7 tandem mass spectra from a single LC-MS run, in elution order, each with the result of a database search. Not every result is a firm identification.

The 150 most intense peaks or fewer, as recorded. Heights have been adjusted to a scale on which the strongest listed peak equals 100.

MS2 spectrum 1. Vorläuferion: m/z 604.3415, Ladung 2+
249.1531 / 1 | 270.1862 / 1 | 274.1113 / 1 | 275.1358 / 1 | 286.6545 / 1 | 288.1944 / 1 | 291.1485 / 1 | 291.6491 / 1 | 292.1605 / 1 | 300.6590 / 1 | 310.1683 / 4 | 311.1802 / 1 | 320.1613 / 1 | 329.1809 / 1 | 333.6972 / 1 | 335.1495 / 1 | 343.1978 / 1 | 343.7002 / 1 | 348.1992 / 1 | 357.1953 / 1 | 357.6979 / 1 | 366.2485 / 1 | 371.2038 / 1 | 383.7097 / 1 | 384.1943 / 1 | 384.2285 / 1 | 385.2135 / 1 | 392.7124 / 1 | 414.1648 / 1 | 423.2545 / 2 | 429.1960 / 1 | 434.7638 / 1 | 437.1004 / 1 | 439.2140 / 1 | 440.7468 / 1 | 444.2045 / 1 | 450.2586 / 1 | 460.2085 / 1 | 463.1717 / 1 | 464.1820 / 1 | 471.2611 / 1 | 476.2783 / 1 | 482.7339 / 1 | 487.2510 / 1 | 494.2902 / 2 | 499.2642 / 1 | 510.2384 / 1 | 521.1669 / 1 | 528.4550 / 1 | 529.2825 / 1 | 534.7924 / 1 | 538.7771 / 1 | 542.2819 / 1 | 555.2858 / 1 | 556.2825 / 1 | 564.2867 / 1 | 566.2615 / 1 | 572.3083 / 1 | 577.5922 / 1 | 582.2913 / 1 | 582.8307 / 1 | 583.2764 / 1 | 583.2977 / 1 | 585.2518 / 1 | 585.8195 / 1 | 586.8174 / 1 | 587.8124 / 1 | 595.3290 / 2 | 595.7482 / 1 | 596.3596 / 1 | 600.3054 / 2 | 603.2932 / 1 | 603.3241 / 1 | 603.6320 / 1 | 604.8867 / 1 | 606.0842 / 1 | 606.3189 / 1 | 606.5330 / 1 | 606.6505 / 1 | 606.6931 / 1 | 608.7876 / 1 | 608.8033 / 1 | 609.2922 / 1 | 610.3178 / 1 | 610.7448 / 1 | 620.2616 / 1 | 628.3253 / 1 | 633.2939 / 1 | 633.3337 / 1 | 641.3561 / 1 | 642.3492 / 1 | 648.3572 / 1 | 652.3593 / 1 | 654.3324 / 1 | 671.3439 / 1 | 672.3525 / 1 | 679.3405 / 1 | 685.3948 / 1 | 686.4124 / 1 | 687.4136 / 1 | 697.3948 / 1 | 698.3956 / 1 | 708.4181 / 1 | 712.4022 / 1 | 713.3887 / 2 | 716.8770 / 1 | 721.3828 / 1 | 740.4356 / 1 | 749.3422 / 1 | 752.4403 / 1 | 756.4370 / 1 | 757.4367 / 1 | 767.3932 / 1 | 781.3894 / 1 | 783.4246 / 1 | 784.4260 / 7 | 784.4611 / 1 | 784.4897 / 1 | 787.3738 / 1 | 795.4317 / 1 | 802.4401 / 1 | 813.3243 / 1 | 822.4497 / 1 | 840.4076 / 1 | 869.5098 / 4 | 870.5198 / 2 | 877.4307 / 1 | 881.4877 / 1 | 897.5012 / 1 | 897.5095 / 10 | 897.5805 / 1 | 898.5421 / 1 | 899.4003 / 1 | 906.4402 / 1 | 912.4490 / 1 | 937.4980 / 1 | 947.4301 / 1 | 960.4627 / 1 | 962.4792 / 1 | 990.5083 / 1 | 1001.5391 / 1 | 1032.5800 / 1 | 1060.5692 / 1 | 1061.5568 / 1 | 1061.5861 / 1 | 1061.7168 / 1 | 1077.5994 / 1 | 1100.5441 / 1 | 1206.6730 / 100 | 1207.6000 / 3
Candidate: LRDNTIALYK isolated at M+1 (confidence 99%)
Matched intensity: 81%
Assigned peaks: 1206.6730 = precursor, 897.5095 = b8, 784.4260 = b7, 310.1683 = y2, 869.5098 = a8, 600.3054 = b5, 494.2902 = y4, 595.3290 = precursor-NH3++, 870.5198 = a8 13C, 713.3887 = b6, 423.2545 = y3, 1060.5692 = b9, 392.7124 = b7++, 385.2135 = b3, 572.3083 = a5, 1032.5800 = a9, 357.6979 = b6++ 13C, 685.3948 = a6, 292.1605 = y2-H2O, 300.6590 = b5++, 499.2642 = b4, 583.2764 = b5-NH3, 329.1809 = int NTI, 538.7771 = y9-NH3++, 270.1862 = b2, 440.7468 = b8-NH3++, 357.1953 = b6++, 708.4181 = y6, 937.4980 = y8, 582.2913 = b5-H2O, 383.7097 = b7-H2O++, 767.3932 = b7-NH3, 471.2611 = a4, 583.2977 = b5-H2O 13C, 444.2045 = int DNTI

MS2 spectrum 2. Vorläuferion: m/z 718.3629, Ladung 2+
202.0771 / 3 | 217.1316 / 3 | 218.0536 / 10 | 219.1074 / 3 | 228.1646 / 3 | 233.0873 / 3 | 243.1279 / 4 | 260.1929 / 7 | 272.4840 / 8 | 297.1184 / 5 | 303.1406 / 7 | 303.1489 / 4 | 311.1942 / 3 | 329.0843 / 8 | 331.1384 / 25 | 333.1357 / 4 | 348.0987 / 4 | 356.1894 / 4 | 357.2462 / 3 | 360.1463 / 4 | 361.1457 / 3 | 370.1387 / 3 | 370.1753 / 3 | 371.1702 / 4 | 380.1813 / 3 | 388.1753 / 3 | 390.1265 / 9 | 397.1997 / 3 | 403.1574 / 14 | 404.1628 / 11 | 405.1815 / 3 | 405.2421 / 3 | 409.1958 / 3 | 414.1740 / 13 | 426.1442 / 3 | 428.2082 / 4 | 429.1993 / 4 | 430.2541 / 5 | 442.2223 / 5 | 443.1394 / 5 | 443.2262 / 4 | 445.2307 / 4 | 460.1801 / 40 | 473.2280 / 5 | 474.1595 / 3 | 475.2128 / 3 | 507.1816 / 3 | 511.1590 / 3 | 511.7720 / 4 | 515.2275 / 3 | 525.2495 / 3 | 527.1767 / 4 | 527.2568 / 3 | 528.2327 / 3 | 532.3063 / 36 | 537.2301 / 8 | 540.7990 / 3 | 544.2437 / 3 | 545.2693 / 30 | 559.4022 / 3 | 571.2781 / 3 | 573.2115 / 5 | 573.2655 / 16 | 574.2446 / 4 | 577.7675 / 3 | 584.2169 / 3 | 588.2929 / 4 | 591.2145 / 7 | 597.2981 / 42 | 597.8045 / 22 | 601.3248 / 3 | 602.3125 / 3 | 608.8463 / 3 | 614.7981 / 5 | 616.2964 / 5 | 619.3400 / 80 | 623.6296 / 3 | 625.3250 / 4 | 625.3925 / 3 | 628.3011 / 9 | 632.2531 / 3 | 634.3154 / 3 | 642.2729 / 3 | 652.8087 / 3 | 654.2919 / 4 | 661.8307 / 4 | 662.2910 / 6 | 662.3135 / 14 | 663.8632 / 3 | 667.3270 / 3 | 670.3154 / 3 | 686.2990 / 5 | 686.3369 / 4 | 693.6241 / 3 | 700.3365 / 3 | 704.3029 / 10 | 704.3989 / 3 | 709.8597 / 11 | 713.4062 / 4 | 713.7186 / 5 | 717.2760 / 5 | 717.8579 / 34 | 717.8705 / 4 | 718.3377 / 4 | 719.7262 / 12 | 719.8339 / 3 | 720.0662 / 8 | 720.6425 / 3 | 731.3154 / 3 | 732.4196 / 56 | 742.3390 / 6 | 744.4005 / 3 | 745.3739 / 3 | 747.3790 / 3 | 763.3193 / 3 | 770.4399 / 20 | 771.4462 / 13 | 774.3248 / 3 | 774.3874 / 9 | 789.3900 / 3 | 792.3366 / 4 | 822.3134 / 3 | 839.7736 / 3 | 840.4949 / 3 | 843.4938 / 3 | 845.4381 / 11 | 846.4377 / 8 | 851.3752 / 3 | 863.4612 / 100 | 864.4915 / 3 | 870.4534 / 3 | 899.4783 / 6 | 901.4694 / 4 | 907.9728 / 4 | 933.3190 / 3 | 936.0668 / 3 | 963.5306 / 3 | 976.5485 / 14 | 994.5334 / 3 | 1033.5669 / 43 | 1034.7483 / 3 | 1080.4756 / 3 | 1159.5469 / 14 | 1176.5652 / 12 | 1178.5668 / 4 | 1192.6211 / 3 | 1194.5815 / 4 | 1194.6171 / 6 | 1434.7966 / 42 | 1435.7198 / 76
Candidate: IYMEEGQDLPIK (confidence 40%)
Assigned peaks: 770.4399 = y7, 1159.5469 = y10, 771.4462 = y7 13C, 537.2301 = b4, 260.1929 = y2, 899.4783 = y8, 713.4062 = y6, 571.2781 = y10-H2O++, 652.8087 = y11-H2O++, 357.2462 = y3

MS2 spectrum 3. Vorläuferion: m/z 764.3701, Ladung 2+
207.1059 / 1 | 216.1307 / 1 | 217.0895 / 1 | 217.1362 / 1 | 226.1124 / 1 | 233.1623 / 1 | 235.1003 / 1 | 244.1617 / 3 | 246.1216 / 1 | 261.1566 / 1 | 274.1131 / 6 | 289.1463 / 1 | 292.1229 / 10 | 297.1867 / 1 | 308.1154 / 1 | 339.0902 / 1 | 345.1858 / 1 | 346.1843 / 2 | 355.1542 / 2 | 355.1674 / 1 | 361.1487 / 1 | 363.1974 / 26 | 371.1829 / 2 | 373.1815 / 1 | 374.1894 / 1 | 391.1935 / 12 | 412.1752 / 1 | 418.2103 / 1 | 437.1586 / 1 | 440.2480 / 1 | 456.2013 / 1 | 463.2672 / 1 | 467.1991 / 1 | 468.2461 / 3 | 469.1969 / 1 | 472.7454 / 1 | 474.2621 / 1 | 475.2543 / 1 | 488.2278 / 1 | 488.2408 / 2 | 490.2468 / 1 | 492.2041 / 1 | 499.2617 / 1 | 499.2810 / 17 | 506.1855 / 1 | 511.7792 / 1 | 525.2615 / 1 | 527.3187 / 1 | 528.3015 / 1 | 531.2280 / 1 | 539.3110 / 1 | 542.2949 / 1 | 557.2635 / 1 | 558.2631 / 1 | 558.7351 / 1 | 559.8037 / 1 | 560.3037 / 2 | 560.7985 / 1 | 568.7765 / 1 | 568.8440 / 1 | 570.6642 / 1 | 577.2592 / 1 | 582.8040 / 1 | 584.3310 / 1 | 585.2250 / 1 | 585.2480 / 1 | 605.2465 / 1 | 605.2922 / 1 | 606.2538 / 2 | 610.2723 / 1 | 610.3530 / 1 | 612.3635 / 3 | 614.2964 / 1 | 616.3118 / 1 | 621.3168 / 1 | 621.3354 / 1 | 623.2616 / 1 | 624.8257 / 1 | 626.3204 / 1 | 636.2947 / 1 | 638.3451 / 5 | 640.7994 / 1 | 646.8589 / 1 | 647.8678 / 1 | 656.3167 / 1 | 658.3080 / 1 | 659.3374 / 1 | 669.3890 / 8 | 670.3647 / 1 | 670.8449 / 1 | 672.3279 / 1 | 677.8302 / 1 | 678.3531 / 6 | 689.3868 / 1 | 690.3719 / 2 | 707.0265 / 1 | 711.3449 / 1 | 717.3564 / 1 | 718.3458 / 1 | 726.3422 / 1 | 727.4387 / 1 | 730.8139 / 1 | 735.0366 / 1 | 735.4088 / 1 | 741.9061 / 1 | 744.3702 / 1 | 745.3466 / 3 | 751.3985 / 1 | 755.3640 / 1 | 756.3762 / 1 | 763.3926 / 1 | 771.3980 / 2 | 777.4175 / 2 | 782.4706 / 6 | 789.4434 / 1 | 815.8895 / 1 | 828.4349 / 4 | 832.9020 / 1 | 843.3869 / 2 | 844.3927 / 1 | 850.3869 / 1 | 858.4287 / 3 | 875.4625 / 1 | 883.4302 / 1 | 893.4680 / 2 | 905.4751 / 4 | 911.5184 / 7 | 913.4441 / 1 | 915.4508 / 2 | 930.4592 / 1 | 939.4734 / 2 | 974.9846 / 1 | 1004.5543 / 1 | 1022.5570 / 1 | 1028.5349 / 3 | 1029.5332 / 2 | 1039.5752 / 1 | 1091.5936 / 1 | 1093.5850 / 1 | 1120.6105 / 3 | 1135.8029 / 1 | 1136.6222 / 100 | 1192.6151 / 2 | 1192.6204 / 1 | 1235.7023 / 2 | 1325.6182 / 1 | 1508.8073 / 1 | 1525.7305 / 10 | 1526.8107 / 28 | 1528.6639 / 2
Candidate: DGYTSVQVGFGEIR (confidence 90%)
Matched intensity: 6%
Assigned peaks: 678.3531 = y6, 905.4751 = y8, 777.4175 = y7, 1192.6151 = y11, 621.3354 = y5, 308.1154 = a3, 437.1586 = b4, 755.3640 = precursor-H2O++, 850.3869 = b8, 506.1855 = b5-H2O, 474.2621 = y4, 1091.5936 = y10, 1004.5543 = y9, 623.2616 = b6, 605.2465 = b6-H2O

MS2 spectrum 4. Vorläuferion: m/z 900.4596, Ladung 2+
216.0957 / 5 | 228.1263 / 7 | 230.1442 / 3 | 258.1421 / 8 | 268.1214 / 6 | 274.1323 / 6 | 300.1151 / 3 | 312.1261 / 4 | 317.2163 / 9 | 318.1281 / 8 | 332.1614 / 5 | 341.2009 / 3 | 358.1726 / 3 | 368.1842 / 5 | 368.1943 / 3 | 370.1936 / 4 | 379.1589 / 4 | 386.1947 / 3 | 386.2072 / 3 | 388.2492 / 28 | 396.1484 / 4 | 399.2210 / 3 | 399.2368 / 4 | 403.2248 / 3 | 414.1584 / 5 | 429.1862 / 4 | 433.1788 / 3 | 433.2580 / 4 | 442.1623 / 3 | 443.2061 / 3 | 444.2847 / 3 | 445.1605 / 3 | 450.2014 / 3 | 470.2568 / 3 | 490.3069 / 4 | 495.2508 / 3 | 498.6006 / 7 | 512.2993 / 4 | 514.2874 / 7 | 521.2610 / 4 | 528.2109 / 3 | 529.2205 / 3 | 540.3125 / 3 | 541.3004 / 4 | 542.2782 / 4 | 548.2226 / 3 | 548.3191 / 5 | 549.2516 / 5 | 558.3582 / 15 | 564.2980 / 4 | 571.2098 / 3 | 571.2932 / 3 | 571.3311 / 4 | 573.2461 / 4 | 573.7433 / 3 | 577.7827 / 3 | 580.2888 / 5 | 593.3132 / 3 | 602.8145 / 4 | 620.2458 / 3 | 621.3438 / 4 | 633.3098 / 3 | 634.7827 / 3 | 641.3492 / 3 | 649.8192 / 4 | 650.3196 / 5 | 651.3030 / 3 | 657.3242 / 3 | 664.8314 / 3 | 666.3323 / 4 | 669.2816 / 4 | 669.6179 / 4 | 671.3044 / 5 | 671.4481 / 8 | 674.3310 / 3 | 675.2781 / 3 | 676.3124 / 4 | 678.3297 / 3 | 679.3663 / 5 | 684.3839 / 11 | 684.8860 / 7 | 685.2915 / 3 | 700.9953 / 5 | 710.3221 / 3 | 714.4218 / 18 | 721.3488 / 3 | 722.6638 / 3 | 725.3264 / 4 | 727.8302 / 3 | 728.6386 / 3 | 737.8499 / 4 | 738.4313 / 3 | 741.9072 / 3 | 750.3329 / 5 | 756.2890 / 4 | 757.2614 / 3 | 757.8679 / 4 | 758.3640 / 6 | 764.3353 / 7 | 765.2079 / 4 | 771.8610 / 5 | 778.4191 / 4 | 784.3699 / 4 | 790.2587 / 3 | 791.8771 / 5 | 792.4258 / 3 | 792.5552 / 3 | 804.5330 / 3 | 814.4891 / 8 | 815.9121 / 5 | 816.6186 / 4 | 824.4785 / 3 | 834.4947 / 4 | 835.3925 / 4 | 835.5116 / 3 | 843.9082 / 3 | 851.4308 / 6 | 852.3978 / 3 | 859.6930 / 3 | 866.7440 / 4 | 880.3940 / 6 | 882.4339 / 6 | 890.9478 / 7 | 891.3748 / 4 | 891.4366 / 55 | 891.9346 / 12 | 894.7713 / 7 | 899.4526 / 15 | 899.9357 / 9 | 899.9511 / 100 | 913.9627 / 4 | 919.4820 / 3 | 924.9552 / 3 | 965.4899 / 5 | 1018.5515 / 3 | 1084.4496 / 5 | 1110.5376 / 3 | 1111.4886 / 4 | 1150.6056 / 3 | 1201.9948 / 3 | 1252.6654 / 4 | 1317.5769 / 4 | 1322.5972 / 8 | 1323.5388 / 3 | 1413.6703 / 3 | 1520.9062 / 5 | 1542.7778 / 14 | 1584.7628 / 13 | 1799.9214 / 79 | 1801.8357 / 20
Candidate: (cam)-ISQYTDNSYIGIAGLK (confidence 40%)
Assigned peaks: 891.4366 = precursor-H2O++, 388.2492 = y4, 558.3582 = y6, 1542.7778 = y14, 891.9346 = precursor-H2O++ 13C, 317.2163 = y3, 258.1421 = b2, 671.4481 = y7, 650.3196 = b5, 1111.4886 = b9-H2O, 834.4947 = y8, 368.1943 = b3-H2O, 1018.5515 = y10-NH3, 386.2072 = b3, 230.1442 = a2, 1150.6056 = y11

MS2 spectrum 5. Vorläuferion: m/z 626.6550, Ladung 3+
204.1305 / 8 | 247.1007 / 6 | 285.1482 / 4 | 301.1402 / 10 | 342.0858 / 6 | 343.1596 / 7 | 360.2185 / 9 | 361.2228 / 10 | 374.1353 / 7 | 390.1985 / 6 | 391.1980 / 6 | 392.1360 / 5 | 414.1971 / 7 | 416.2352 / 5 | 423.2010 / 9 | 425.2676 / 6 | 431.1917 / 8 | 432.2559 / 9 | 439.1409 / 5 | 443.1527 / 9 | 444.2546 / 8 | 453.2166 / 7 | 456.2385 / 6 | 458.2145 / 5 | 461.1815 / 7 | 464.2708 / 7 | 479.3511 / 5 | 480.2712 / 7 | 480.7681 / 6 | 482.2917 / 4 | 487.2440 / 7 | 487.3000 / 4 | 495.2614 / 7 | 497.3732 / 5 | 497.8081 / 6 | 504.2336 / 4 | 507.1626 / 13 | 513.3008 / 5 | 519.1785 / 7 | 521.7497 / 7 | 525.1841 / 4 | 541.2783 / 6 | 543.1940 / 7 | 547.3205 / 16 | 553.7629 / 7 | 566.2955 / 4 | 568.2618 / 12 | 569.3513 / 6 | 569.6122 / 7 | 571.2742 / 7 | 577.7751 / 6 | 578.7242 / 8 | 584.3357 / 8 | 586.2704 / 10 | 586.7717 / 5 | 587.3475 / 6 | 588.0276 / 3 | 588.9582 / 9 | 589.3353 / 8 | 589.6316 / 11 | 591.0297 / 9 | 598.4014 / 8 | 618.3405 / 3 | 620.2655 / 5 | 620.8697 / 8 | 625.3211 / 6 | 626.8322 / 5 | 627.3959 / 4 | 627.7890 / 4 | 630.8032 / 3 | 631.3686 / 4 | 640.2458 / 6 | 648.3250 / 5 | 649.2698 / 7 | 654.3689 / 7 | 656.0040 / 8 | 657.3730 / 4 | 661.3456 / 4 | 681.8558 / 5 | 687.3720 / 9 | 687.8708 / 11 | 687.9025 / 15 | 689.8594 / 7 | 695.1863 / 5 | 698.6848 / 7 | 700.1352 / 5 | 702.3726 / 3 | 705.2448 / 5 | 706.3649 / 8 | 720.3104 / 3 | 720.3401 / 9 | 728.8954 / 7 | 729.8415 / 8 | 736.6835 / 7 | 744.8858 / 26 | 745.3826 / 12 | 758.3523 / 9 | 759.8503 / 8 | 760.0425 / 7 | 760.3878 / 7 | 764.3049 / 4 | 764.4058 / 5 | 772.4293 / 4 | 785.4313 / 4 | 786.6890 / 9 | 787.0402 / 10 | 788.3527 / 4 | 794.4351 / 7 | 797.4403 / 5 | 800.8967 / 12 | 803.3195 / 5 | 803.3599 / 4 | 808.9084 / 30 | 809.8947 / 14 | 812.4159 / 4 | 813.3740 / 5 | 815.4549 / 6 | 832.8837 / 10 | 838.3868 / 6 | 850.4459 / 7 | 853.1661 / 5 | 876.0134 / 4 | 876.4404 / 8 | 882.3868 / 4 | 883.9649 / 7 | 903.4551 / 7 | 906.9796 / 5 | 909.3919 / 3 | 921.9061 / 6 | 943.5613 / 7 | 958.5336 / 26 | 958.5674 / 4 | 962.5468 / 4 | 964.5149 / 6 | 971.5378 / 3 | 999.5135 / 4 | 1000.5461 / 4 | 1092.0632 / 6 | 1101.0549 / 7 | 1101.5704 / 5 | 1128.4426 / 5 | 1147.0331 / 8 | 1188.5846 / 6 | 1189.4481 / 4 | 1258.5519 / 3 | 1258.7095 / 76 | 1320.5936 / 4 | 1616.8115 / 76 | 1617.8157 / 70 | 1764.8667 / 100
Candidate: IFEN(deam)DPFAKLDQVGVGK (confidence 80%); else IFENDPFAKLDQVGVGK isolated at M+1 (confidence 15%)
Either deamidation, or the instrument picked a heavier isotope.
Assigned peaks (first sequence): 1764.8667 = y16, 1258.7095 = y12, 744.8858 = y14++, 745.3826 = y14++ 13C, 800.8967 = y15-NH3++, 687.8708 = y13++ 13C, 588.9582 = y16+++, 687.3720 = y13++, 360.2185 = y4, 204.1305 = y2, 431.1917 = int DPFA, 444.2546 = int PFAK, 343.1596 = int DQV, 943.5613 = y9, 456.2385 = int LDQV, 390.1985 = b3, 587.3475 = y6, 815.4549 = y8, 797.4403 = y8-H2O, 702.3726 = y7

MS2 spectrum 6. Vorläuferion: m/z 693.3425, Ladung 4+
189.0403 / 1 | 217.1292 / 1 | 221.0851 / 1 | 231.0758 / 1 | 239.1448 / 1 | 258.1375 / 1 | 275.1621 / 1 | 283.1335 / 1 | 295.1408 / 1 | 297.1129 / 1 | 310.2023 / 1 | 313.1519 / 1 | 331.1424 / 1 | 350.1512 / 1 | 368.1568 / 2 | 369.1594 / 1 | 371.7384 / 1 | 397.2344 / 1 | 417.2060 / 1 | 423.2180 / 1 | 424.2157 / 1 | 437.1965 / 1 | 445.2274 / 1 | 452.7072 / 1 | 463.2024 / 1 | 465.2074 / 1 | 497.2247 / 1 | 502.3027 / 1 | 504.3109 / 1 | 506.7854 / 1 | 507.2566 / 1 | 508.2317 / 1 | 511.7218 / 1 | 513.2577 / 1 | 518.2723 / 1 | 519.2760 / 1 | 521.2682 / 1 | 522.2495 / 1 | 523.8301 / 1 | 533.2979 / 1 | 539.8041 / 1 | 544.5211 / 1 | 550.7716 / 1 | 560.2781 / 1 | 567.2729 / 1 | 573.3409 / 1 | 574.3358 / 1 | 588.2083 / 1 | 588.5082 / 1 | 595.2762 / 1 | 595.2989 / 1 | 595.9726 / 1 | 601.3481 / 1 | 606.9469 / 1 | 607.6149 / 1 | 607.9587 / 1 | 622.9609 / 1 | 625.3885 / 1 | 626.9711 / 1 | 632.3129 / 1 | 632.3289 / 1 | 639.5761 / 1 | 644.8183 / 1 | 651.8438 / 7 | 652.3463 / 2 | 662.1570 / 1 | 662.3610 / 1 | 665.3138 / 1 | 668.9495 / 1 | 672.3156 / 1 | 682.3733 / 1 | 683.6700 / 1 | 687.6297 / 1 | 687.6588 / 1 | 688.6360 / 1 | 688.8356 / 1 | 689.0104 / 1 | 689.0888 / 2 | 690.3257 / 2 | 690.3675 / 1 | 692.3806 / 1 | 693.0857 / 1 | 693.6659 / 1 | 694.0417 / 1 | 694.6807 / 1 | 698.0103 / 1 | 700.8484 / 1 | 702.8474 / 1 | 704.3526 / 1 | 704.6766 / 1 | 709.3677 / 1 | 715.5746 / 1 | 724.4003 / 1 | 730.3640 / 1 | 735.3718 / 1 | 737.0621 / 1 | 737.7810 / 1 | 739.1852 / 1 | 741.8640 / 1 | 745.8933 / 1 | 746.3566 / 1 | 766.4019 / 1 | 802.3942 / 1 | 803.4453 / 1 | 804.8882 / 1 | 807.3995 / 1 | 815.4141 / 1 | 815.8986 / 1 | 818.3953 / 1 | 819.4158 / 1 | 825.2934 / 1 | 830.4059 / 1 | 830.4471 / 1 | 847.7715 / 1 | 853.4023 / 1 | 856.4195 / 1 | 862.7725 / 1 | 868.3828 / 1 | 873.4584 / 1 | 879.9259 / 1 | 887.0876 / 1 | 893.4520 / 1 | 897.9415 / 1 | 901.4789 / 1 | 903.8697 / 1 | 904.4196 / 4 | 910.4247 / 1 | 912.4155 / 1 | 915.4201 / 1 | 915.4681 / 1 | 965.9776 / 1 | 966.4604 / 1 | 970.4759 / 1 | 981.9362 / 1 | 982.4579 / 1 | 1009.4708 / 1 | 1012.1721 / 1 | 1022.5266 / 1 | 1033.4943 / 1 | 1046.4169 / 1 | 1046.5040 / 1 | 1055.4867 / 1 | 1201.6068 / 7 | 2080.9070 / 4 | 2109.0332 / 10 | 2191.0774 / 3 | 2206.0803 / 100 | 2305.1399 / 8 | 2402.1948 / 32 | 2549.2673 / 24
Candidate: GYFPVPPIDHTQDLRDDMVANLQK isolated at M+1 (confidence 90%)
Matched intensity: 71%
Assigned peaks: 2206.0803 = y19, 2402.1948 = y21, 2549.2673 = y22, 2109.0332 = y18, 2305.1399 = y20, 651.8438 = y11++, 1201.6068 = y21++, 2080.9070 = b18-NH3, 368.1568 = b3, 689.0888 = precursor-NH3++++ 13C, 652.3463 = y11++ 13C, 423.2180 = int PPID, 369.1594 = b3 13C, 350.1512 = b3-H2O, 465.2074 = b4, 560.2781 = int PPIDH, 595.2989 = y10++, 688.8356 = precursor-NH3++++, 1046.5040 = y18-NH3++, 1033.4943 = y9, 502.3027 = y4, 803.4453 = y7, 573.3409 = y5, 507.2566 = int YFPV, 700.8484 = y12-NH3++

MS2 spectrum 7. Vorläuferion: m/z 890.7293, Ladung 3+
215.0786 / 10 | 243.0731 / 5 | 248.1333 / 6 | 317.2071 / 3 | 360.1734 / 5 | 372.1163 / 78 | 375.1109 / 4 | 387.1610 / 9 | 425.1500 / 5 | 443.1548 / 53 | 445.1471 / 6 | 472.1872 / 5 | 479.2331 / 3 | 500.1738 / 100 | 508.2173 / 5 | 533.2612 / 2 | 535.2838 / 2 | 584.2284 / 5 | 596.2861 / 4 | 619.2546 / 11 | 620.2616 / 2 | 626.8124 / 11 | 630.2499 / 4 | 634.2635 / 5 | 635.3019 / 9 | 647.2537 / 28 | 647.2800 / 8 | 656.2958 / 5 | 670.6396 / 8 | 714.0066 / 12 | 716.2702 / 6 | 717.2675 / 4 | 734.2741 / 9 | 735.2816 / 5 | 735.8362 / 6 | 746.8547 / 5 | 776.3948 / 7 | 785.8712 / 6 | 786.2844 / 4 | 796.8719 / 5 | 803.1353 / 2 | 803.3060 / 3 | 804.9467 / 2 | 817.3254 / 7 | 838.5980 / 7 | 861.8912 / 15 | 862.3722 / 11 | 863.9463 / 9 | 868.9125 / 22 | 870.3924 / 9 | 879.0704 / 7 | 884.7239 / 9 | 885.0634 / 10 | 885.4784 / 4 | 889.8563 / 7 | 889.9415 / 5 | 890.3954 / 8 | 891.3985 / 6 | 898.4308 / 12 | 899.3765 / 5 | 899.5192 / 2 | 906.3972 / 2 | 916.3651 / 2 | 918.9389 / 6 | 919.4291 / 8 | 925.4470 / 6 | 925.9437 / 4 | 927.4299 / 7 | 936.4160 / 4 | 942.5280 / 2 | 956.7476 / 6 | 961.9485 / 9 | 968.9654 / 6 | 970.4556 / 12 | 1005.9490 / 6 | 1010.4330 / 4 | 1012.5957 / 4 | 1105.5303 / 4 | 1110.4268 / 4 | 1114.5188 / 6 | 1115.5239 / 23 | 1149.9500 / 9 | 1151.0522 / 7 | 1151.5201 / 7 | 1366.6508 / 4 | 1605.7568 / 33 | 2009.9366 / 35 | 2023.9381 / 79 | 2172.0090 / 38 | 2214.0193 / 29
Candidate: C(pyrocam)VEAGFSSIMFDGSHYPIEENVAK (confidence 40%)
Assigned peaks: 500.1738 = b5, 2023.9381 = y18, 372.1163 = b3, 443.1548 = b4, 1605.7568 = y14, 647.2537 = b6, 868.9125 = y15++, 619.2546 = a6, 885.0634 = precursor-H2O+++ 13C, 734.2741 = b7, 884.7239 = precursor-H2O+++, 635.3019 = y11-NH3++, 1114.5188 = y20++, 968.9654 = y17++, 716.2702 = b7-H2O, 925.4470 = y16++, 425.1500 = b4-H2O, 472.1872 = a5, 735.2816 = b7 13C, 717.2675 = b7-H2O 13C, 925.9437 = y16++ 13C, 1105.5303 = y20-H2O++, 479.2331 = int SIMF, 803.3060 = b8-H2O, 620.2616 = a6 13C

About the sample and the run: Enzyme used for proteolysis: trypsin.